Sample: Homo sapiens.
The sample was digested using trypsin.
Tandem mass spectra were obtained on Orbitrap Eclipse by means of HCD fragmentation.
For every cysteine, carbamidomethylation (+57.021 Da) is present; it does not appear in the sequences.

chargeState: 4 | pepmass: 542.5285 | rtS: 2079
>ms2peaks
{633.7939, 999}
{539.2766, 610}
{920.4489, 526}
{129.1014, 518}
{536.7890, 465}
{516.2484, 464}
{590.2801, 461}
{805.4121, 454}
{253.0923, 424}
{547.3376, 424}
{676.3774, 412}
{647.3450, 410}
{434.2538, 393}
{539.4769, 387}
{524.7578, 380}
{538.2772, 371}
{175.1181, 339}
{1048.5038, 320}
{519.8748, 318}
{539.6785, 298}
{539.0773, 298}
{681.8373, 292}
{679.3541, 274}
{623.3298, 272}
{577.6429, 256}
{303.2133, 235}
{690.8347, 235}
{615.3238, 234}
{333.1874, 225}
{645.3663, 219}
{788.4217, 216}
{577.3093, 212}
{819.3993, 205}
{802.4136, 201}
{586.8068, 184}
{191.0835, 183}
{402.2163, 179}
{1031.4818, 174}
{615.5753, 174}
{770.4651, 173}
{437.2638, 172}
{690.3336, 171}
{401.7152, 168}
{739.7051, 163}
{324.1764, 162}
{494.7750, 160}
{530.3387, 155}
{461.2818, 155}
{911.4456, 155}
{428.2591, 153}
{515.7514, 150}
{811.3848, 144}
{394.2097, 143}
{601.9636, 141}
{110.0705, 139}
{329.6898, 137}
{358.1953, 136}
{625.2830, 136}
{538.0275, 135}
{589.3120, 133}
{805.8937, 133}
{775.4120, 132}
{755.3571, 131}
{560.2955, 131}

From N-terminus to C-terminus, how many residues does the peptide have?
Its length is 18 residues.

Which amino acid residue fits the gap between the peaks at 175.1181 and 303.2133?
The two peaks differ by 128.0952; this matches lysine (K), residue mass 128.0950.

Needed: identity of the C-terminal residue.
Arginine (R).

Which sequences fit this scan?
MGKKLTELSMQDEELMKR (prob. 99%)

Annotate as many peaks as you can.
y1+	175.1181
y2+	303.2133
y5-H2O++	329.6898
y6-H2O++	394.2097
y3+	434.2538
b9++	494.7750
y8-H2O++	515.7514
y8-NH3++	516.2484
y8++	524.7578
p-H2O++++	538.0275
p-NH3++++	538.2772
y4+	547.3376
b10++	560.2955
y9++	590.2801
b11-H2O++	615.3238
y10-NH3++	625.2830
y10++	633.7939
y5+	676.3774
y17+++	679.3541
b12++	681.8373
y11++	690.3336
y11++ isotope	690.8347
b7+	788.4217
y6+	805.4121
y7+	920.4489
y8-NH3+	1031.4818
y8+	1048.5038

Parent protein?
Mitochondrial import inner membrane translocase subunit Tim10 (TIMM10, P62072), residues 65 to 82.

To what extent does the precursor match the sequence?
Taking 542.5284 as the calculated m/z, the error equals +0.1 ppm.

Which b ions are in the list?
b7, b9, b10 and b12.

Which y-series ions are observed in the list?
y1, y2, y3, y4, y5, y6, y7, y8, y9, y10, y11 and y17.